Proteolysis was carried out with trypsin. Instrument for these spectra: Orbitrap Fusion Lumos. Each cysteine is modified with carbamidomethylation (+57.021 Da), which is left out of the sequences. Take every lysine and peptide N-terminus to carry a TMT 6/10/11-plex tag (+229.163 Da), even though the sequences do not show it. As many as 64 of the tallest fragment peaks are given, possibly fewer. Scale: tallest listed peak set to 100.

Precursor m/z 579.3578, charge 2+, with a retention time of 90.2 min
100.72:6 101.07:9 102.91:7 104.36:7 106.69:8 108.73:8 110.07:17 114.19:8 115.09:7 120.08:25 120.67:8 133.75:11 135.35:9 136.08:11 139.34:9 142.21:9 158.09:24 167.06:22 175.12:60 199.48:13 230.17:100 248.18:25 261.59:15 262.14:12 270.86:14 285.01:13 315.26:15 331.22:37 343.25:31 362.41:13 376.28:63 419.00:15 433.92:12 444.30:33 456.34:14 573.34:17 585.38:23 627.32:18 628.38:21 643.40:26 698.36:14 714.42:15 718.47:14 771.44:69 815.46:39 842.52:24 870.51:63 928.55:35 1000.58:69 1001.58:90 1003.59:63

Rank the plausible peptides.
- LLEEGVLR: 99%

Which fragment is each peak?
158.09: y1-NH3; 175.12: y1; 230.17: cleaved tag; 315.26: a1; 343.25: b1; 444.30: y4; 456.34: b2; 573.34: y5; 585.38: b3; 714.42: b4; 771.44: b5; 815.46: y7; 842.52: a6; 870.51: b6

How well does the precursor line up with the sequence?
The m/z calculates to 579.3582, so the error is -0.7 ppm.